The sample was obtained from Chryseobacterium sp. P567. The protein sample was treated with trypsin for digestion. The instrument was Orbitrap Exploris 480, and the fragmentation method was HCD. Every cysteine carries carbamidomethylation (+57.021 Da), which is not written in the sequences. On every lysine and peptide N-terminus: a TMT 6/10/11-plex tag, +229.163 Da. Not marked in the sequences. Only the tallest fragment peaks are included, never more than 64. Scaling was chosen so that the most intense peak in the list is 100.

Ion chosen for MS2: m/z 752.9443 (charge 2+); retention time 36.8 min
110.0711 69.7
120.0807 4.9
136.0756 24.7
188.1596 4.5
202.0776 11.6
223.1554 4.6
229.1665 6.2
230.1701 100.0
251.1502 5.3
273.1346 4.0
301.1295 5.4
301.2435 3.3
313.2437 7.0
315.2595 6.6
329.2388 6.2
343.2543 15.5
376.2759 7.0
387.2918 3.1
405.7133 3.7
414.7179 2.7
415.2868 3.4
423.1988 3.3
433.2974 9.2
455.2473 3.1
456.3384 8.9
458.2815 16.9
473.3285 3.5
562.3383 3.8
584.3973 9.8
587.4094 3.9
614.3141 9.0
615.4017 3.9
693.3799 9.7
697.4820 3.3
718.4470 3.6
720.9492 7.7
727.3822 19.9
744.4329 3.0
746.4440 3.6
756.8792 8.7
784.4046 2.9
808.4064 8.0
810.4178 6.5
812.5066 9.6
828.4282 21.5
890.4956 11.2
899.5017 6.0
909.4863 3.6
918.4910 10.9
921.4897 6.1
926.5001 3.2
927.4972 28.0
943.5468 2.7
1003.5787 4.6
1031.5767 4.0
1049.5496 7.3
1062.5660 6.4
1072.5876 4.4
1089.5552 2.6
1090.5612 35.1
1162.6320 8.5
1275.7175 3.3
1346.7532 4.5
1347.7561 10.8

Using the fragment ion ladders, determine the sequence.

Neutral mass 1503.874 Da (precursor m/z 752.9443, 2+).

y series from the C-terminal end, starting value H2O + H+ (19.018):
y1 376.2759: +357.2581 = K(+229.16)
y2 433.2974: +57.0215 = G
y3 562.3383: +129.0409 = E
y4 693.3799: +131.0416 = M
y5 808.4064: +115.0265 = D
y6 921.4897: +113.0833 = L/I
y7 1049.5496: +128.0599 = Q
y8 1162.6320: +113.0824 = L/I
What is left from the last y ion to MH+: 342.25 = L/I with the terminal +229.16

b-ion ladder, read starting at the N-terminus, from a single proton (1.007):
b1 343.2543: +342.2470 = L/I with the terminal +229.16
b2 456.3384: +113.0841 = L/I
b3 584.3973: +128.0589 = Q
b4 697.4820: +113.0847 = L/I
b5 812.5066: +115.0246 = D
b6 943.5468: +131.0402 = M
b7 1072.5876: +129.0408 = E
From the last b ion up to MH+ less water: 414.28 = a gap that could be G + K(+229.16)

The matching sequence is LIQLDMEGK, which has a calculated mass of 1503.874 Da. The mass differences alone cannot distinguish L from I.

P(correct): 99%
Explained peaks: y1 (376.2759) | y2 (433.2974) | y3 (562.3383) | y4 (693.3799) | y5 (808.4064) | y6 (921.4897) | y7 (1049.5496) | y8 (1162.6320) | b1 (343.2543) | b2 (456.3384) | b3 (584.3973) | b4 (697.4820) | b5 (812.5066) | b6 (943.5468) | b7 (1072.5876) | y2-H2O (415.2868) | a1 (315.2595) | parent-NH3++ (744.4329) | intact tag (230.1701)